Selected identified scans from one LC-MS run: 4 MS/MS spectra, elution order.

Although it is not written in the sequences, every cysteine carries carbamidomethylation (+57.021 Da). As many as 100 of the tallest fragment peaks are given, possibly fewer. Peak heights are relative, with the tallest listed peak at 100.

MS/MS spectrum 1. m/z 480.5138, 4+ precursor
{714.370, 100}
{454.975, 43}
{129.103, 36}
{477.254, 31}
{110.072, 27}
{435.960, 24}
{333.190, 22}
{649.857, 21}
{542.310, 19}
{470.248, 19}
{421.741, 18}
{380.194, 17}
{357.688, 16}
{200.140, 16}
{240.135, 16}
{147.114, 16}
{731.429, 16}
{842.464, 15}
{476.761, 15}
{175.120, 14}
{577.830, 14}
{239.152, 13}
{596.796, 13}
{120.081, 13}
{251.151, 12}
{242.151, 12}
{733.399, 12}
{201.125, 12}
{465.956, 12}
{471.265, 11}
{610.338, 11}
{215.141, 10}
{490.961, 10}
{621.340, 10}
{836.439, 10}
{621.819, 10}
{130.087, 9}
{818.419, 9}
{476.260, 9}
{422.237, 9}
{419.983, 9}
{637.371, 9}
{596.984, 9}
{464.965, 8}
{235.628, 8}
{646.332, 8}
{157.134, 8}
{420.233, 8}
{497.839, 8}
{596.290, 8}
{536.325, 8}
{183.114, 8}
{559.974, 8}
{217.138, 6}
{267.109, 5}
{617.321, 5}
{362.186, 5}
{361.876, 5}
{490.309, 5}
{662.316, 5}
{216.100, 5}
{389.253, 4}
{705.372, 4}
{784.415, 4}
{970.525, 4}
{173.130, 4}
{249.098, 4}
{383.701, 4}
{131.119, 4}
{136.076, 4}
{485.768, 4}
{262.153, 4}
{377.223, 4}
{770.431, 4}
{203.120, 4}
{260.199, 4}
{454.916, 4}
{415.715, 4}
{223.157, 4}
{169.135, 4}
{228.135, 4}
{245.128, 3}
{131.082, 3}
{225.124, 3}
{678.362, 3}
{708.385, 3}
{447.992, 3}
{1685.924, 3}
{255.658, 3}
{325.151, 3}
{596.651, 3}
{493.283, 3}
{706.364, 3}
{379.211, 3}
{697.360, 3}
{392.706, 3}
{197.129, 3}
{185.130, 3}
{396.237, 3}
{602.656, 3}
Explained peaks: y1+ +R at 175.120 | y2+ +S at 262.153 | y3+ +A at 333.190 | y4+ +H at 470.248 | y4++ at 235.628 | y5+ +F at 617.321 | y6+ +P at 714.370 | y6++ at 357.688 | y7+ +K at 842.464 | y7++ at 421.741 | y8+ +Q at 970.525 | y8++ at 485.768 | y9++ +L at 542.310 | y9+++ at 361.876 | y10++ +A at 577.830 | y12++ +GS at 649.857 | y13+++ +Q at 476.260 | y14++ +L at 770.431 | y15++++ +H at 419.983 | y16+++ +Q(deam) at 602.656 | b3+ +LQ(deam)H at 380.194 | b4+ +L at 493.283 | b5+ +Q at 621.340 | b6+ +G at 678.362 | b8+ +SA at 836.439 | y2-NH3+ at 245.128 | y8-H2O++ at 476.761 | y8-NH3++ at 477.254 | y13-NH3++ at 705.372 | b2-H2O+ at 225.124 | b3-H2O+ at 362.186 | b8-H2O+ at 818.419 | a2+ at 215.141 | int AL-CO at 157.134 | int AL at 185.130 | int GSA at 216.100 | int HL-CO at 223.157 | int LQ at 242.151 | int HL at 251.151 | int Q(deam)H at 267.109 | int HLQ at 379.211 | Imm-H at 110.072 | Imm-F at 120.081 | y15++++ isotope at 420.233
Top hit: LQ(deam)HLQGSALQKPFHASR
Certainty: good
Other possibilities: LQHLQ(deam)GSALQKPFHASR (speculative)
PTMs: deamidation on Q2 | Calculated mass: 1918.0173 Da | Taxon: Homo sapiens

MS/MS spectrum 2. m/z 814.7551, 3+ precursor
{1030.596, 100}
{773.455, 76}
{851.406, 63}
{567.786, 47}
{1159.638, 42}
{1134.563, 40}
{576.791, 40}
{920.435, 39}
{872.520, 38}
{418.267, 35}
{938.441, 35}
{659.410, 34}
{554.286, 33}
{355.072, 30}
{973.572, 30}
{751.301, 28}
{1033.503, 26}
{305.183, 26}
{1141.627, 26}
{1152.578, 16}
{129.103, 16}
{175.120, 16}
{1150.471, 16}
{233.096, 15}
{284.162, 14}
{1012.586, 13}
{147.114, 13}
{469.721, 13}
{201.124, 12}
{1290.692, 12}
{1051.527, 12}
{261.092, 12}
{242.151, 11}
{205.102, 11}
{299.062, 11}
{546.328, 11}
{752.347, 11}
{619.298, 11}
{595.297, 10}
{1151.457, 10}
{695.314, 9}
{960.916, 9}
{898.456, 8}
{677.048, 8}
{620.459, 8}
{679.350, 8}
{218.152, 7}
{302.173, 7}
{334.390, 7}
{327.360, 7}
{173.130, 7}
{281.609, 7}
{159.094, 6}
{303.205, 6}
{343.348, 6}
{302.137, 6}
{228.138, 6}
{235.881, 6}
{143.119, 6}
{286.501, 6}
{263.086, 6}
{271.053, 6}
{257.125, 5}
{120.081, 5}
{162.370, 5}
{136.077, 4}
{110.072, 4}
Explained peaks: y1+ +K at 147.114 | y2+ +A at 218.152 | y3+ +S at 305.183 | y4+ +L at 418.267 | y5+ +Q at 546.328 | y6+ +L at 659.410 | y7+ +N at 773.455 | y8+ +V at 872.520 | y9+ +T at 973.572 | y10+ +G at 1030.596 | y11+ +E at 1159.638 | y12+ +M at 1290.692 | b3+ +DSV at 302.137 | b6+ +QHQ at 695.314 | b8+ +GV at 851.406 | b9+ +S at 938.441 | b9++ at 469.721 | b10+ +L at 1051.527 | b11+ +T at 1152.578 | b11++ at 576.791 | y1-H2O+ at 129.103 | y2-NH3+ at 201.124 | y10-H2O+ at 1012.586 | y11-H2O+ at 1141.627 | b9-H2O+ at 920.435 | b10-H2O+ at 1033.503 | b11-H2O+ at 1134.563 | b11-H2O++ at 567.786 | int TM-CO at 205.102 | int VQ at 228.138 | int TM at 233.096 | int LQ at 242.151 | int ME at 261.092 | int SLT-H2O at 284.162 | int SLT at 302.173 | Imm-H at 110.072
Top hit: DSVQHQGVSLTMEGTVNLQLSAK
Certainty: firm
PTMs: none | Calculated mass: 2441.2220 Da | Taxon: Homo sapiens

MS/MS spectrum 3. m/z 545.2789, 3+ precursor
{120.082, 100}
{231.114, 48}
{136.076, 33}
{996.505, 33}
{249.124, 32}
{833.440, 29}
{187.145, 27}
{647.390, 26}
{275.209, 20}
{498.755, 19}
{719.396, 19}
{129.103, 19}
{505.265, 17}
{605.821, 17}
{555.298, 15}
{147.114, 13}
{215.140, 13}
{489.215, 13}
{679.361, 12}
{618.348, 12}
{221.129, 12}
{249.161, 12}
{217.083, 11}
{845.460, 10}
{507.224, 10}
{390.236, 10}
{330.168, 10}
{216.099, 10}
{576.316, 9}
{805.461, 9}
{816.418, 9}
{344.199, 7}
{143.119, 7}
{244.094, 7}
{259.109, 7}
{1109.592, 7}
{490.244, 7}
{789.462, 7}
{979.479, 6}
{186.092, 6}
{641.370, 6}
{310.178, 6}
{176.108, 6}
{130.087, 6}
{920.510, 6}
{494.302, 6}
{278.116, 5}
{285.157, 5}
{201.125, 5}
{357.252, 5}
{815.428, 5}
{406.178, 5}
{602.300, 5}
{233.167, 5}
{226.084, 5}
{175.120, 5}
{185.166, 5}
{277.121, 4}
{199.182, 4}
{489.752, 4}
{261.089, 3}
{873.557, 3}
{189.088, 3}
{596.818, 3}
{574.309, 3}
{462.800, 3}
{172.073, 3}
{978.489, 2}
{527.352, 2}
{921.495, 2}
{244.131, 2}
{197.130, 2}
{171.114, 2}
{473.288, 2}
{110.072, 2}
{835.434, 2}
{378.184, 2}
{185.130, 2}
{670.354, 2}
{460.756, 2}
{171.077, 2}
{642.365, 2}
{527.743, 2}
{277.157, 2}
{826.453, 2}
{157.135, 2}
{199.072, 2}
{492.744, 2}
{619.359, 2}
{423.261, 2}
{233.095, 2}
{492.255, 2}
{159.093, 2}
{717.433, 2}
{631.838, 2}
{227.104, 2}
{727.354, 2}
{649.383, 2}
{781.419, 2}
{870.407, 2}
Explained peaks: y1+ +K at 147.114 | y2+ +K at 275.209 | y3+ +D at 390.236 | y4+ +D at 505.265 | y5+ +L at 618.348 | y6+ +T at 719.396 | y7+ +N at 833.440 | y8+ +Y at 996.505 | y8++ at 498.755 | y9+ +L at 1109.592 | y9++ at 555.298 | y10++ +T at 605.821 | y11++ +F at 679.361 | b2+ +Q(deam)F at 277.121 | y1-H2O+ at 129.103 | y1-NH3+ at 130.087 | y4-H2O++ at 244.131 | y7-H2O+ at 815.428 | y7-NH3+ at 816.418 | y8-H2O+ at 978.489 | y8-NH3+ at 979.479 | y8-H2O++ at 489.752 | y8-NH3++ at 490.244 | y10-H2O++ at 596.818 | y11-H2O++ at 670.354 | b2-H2O+ at 259.109 | b3-H2O+ at 406.178 | b4-H2O+ at 507.224 | a2+ at 249.124 | int TL-CO at 187.145 | int TL-H2O at 197.130 | int TL at 215.140 | int NT at 216.099 | int LY-CO at 249.161 | int LY at 277.157 | int YN at 278.116 | int TLD at 330.168 | Imm-F at 120.082 | Imm-Y at 136.076
Top hit: Q(deam)FFTLYNTLDDKK
Certainty: firm
PTMs: deamidation on Q1 | Calculated mass: 1632.8035 Da | Taxon: Homo sapiens

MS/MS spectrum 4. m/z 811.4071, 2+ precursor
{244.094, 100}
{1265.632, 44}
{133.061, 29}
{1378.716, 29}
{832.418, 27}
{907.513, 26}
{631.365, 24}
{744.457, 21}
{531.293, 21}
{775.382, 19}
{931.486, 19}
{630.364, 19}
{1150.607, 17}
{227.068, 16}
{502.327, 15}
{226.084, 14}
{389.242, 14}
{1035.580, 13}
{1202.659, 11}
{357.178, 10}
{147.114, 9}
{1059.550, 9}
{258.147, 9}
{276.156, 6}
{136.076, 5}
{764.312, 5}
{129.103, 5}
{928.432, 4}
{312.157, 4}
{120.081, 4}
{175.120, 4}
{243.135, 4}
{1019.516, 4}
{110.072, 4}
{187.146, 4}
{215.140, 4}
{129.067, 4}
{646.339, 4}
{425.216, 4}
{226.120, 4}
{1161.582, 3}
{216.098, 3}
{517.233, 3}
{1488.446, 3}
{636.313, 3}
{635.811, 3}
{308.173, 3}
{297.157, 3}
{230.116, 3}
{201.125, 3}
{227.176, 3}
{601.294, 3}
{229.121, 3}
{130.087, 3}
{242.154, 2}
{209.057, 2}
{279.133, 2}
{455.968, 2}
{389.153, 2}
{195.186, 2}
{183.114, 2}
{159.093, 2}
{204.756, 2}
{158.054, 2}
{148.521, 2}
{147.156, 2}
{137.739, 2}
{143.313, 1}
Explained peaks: y1+ +K at 147.114 | y2+ +E at 276.156 | y3+ +L at 389.242 | y4+ +L at 502.327 | y5+ +E at 631.365 | y6+ +L at 744.457 | y7+ +Y at 907.513 | y8+ +Q at 1035.580 | y9+ +D at 1150.607 | y10+ +N(deam) at 1265.632 | y11+ +L at 1378.716 | b2+ +DQ at 244.094 | b3+ +L at 357.178 | y1-H2O+ at 129.103 | y1-NH3+ at 130.087 | y2-H2O+ at 258.147 | b2-H2O+ at 226.084 | b2-NH3+ at 227.068 | a2+ at 216.098 | int LN(deam)-CO at 201.125 | int LE-CO at 215.140 | int LL at 227.176 | int LN(deam) at 229.121 | int LE at 243.135 | Imm-Y at 136.076
Top hit: DQLN(deam)DQYLELLEK
Certainty: firm
PTMs: deamidation on N4 | Calculated mass: 1620.7883 Da | Taxon: Homo sapiens

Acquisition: The sample was obtained from Homo sapiens. Digest: trypsin. The data were collected using HCD fragmentation.